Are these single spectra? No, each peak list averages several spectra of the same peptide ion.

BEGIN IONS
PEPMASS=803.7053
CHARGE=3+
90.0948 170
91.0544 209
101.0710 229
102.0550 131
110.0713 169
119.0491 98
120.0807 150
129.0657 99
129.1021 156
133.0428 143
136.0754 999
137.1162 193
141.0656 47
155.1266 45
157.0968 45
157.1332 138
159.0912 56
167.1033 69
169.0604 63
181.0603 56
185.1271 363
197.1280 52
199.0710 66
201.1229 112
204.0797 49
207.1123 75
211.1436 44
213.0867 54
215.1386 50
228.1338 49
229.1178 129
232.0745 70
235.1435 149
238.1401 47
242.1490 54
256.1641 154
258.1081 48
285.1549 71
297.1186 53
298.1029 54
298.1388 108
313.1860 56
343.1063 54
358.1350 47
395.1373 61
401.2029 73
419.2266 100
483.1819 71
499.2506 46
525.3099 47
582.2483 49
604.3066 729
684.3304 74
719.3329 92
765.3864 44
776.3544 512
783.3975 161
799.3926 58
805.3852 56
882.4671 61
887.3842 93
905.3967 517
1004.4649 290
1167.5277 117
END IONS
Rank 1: ALQGEQGVVEC[Carbamidomethyl]AYVEGDGQYAR[Label:13C(6)15N(4)]
Confidence: near certain
Modified residues: carbamidomethylation on C11 and a heavy SILAC label on R22; Chemical formula: C95[13C]6H155N25[15N]4O37S; Calculated monoisotopic mass: 2408.0942 Da; From protein: Malate dehydrogenase (mdh, P61889); Order taken from the database: A1-L2, G4-E5, Q6-G7, E10-A12, G18-Q19, A21-R22
Annotation:
- 256.1641: y2
- 419.2266: y3
- 604.3066: y5
- 719.3329: y6
- 776.3544: y7
- 905.3967: y8
- 1004.4649: y9
- 1167.5277: y10
- 185.1271: b2
- 313.1860: b3
- 499.2506: b5
- 684.3304: b7
- 783.3975: b8
- 882.4671: b9
- 887.3842: y8-H2O
- 765.3864: b8-H2O
- 157.1332: a2
- 129.1021: internal-GV-CO
- 157.0968: internal-GV
- 201.1229: internal-VE-CO
- 204.0797: internal-C[Carbamidomethyl]A-CO
- 229.1178: internal-VE
- 232.0745: internal-C[Carbamidomethyl]A
- 242.1490: internal-LQ
- 258.1081: internal-EQ
- 285.1549: internal-QGV
- 358.1350: internal-GDGQ
- 395.1373: internal-C[Carbamidomethyl]AY
- 101.0710: Q immonium
- 102.0550: E immonium
- 133.0428: C(cam) immonium
- 136.0754: Y immonium

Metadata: Sampled organism(s): Escherichia coli. For these spectra the fragmentation method was HCD.